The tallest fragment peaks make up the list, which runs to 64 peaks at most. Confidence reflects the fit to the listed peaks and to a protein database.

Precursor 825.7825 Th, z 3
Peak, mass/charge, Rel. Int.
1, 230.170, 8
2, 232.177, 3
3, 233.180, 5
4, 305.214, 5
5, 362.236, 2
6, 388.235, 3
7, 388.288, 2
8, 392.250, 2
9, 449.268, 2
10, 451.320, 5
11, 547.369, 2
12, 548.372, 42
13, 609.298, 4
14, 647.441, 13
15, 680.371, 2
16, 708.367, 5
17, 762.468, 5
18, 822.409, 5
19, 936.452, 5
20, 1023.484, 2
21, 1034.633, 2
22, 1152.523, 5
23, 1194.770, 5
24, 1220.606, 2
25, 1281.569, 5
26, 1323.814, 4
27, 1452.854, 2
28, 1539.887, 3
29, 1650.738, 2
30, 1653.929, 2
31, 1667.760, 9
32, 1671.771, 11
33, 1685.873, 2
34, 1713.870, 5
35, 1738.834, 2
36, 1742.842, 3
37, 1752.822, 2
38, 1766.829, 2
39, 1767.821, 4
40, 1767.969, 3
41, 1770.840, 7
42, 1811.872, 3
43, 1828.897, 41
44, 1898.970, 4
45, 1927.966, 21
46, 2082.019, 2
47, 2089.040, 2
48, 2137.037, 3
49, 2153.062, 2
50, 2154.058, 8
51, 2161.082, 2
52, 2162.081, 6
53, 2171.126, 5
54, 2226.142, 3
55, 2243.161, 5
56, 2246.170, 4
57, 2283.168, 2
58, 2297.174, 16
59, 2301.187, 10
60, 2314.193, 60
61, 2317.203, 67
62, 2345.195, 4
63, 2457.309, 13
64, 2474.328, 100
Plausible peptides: {"[TMTpro]-GSC[Carbamidomethyl]VNNSEEK[TMTpro]DVPK[TMTpro]": "confident, 99%"}
Molecular formula: C86[13C]21H178N22[15N]6O35S; Explained intensity: 34%; Bond coverage: 13 of 13
Labelled peaks: 548.37 [y2+] | 1828.90 [b11+] | 1927.97 [b12+] | 647.44 [y3+] | 1281.57 [b9+] | 451.32 [y1+] | 708.37 [b4+] | 1194.77 [y5+] | 936.45 [b6+] | 762.47 [y4+] | 1713.87 [b10+] | 305.21 [whole tag] | 1152.52 [b8+] | 822.41 [b5+] | 609.30 [b3+] | 1323.81 [y6+] | 1539.89 [y8+] | 1767.97 [y10+] | 1811.87 [b11-NH3+] | 1452.85 [y7+] | 1023.48 [b7+] | 362.24 [b1+] | 680.37 [a4+] | 1653.93 [y9+] | 449.27 [b2+] | 1685.87 [a10+]

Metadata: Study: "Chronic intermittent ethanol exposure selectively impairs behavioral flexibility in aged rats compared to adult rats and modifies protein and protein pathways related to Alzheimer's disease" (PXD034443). Species: Rattus norvegicus. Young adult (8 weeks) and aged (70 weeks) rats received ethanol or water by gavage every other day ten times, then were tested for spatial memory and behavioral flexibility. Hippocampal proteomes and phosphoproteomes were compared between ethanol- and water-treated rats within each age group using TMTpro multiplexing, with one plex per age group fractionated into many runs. Experimental condition: material: hippocampus; time: aged (70 weeks old at start); tmt mix: ethanol gavage and water gavage rats; fraction: 22. Proteolysis: trypsin. Measured on Q Exactive HF.